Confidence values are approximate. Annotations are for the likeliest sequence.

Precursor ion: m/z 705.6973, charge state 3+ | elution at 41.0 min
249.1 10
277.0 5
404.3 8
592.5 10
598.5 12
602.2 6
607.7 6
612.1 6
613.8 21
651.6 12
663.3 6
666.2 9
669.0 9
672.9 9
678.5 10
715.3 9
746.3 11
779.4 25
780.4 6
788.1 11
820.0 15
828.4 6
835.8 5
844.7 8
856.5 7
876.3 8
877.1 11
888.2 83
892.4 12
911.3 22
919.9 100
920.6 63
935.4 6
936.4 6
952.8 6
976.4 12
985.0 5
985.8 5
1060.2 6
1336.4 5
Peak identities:
y3 +KEK: 404.3
y5 +M(ox)D: 666.2
y6 +L: 779.4
y7 +L: 892.4
y12^2: 746.3
y13^2 +M(ox): 820.0
y14^2 +L: 876.3
y15^2 +S: 919.9
y15^3: 613.8
b2 +YL: 277.0
b10^2: 612.1
b11^2 +L: 669.0
b14^2 +LM(ox)D: 856.5
b15^2 +K: 920.6
b16^2 +E: 985.0
y11-H2O^2: 672.9
a2: 249.1
y6 isotope: 780.4
Ranked matches:
1) YLSLM(ox)EDKNLLLM(ox)DKEK (prob. 99%)
Modifications: oxidation on M5 and oxidation on M13
Chemical formula: C92H155N21O31S2
Explained intensity: 55%
Cleavages seen: 10 of 16
Protein match: Ryanodine receptor 2 (Ryr2, E9Q401)
Position in protein: 305-321
Species: Mus musculus

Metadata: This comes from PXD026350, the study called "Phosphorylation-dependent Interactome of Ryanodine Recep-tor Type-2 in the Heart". This one is from Mus musculus. Experimental condition: material: heart ventricle lysate. Proteolysis was carried out with trypsin. The mass spectrometer used was LTQ Orbitrap Discovery, with CID as the fragmentation method. Expect fragment mass errors of up to 0.5 m/z.